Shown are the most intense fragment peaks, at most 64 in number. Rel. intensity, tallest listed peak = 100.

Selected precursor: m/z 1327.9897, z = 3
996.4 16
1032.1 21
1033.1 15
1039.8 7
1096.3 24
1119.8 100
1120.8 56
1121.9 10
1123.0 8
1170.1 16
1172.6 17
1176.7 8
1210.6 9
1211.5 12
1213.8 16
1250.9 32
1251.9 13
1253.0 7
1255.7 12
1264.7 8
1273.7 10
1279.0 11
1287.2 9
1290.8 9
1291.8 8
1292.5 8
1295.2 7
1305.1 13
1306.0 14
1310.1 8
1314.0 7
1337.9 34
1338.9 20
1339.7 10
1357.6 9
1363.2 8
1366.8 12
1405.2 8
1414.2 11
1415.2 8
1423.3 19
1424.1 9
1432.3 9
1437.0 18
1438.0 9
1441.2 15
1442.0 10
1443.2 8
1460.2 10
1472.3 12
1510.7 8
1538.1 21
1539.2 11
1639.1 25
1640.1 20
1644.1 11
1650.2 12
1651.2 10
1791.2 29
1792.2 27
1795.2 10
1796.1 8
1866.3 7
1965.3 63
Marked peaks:
1119.8,y10
1250.9,y11
1337.9,y12
1437.0,y13
1538.1,y14
1639.1,y15
1795.2,y17
1866.3,y18
1096.3,y21^2+
1039.8,b10
1366.8,b28^2+
1120.8,y10 isotope
1251.9,y11 isotope
1338.9,y12 isotope
1438.0,y13 isotope
1539.2,y14 isotope
1640.1,y15 isotope
1796.1,y17 isotope
Possible peptides:
1. LKSPASVEVQSGGSTQ[Deamidated]SFPVEAGVTTVSMPFQEGQQSAK 35%
2. LKSPASVEVQ[Deamidated]SGGSTQSFPVEAGVTTVSMPFQEGQQSAK 5%
3. another sequence or form 60%

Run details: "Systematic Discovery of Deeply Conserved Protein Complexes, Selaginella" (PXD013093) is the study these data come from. Sample: Selaginella moellendorffii. Enzyme used for proteolysis: trypsin. The measurements were made on Orbitrap Fusion Lumos. Expect fragment mass errors of up to 0.5 m/z.